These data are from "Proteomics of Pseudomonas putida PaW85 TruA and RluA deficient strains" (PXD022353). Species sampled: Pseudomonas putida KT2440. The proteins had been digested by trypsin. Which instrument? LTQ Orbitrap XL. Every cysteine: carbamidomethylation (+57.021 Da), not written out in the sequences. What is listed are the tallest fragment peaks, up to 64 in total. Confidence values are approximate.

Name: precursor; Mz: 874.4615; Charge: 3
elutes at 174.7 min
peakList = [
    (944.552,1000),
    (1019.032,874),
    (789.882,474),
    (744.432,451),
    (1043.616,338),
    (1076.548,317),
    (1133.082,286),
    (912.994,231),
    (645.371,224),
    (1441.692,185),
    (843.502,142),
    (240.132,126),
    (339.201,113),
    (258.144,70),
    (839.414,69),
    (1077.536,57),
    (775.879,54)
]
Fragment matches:
240.132 b3-H2O
258.144 b3
339.201 b4-H2O
645.371 y7
744.432 y8
789.882 b14^2
839.414 b15^2
843.502 y9
912.994 y17^2
944.552 y10
1019.032 y19^2
1043.616 y11
1076.548 y20^2
1133.082 y21^2
1441.692 b13
Possible sequences:
1. VGTVIDPDMRDELHVTVVATGLGAR, fairly high, 90%
Molecular formula: C112H189N33O37S | Precursor mass error: -0.6 ppm | Bond coverage: 11 of 24 | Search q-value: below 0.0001 | Source protein: Cell division protein FtsZ (ftsZ, Q59692) | Location: 295-319